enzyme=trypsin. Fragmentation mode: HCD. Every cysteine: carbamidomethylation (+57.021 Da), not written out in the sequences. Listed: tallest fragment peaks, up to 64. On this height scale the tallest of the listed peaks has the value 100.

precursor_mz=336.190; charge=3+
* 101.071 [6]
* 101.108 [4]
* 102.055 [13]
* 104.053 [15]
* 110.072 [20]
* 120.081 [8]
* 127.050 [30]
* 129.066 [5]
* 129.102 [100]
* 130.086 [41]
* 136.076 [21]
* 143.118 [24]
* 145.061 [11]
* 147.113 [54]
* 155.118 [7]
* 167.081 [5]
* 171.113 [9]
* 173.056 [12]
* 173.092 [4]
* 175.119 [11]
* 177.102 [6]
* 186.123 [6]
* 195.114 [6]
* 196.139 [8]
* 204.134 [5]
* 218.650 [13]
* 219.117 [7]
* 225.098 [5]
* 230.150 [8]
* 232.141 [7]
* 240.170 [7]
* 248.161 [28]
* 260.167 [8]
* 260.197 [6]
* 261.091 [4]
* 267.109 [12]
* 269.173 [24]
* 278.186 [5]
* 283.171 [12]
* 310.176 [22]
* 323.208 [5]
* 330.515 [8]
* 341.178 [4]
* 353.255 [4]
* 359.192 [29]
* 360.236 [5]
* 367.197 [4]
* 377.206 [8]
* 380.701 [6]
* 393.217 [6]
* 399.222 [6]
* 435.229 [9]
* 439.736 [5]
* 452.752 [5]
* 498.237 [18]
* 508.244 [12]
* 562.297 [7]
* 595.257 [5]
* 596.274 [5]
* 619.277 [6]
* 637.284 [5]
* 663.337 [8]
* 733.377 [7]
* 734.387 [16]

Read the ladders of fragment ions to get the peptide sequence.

With m/z 336.190 and charge 3+, the precursor has a neutral mass of 1005.548 Da.

Reading the y ions from the C-terminus, with water plus a proton (19.018) as the start:
y1 147.113: +128.095 = K
y2 248.161: +101.048 = T
y3 377.206: +129.045 = E
y4 508.244: +131.038 = M
y5 637.284: +129.040 = E
MH+ minus the last y ion: 369.27 = an unresolved gap

These singly charged ions give only part of the sequence: {369.27}EMETK.

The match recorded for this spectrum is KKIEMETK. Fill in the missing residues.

369.27: KKI, 369.274 by calculation
Total: 1005.553 Da calculated, 1005.548 Da from the precursor.

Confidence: very strong, 99%
Fragment ions: 101.108 is a1+, 102.055 is imm(E), 104.053 is imm(M), 129.102 is b2++, 130.086 is y1-NH3+, 147.113 is y1+, 230.150 is y2-H2O+, 240.170 is b2-NH3+, 248.161 is y2+, 261.091 is int. EM, 330.515 is precursor-NH3+++, 353.255 is b3-NH3+, 359.192 is y3-H2O+, 377.206 is y3+, 439.736 is y7++, 508.244 is y4+, 619.277 is y5-H2O+, 637.284 is y5+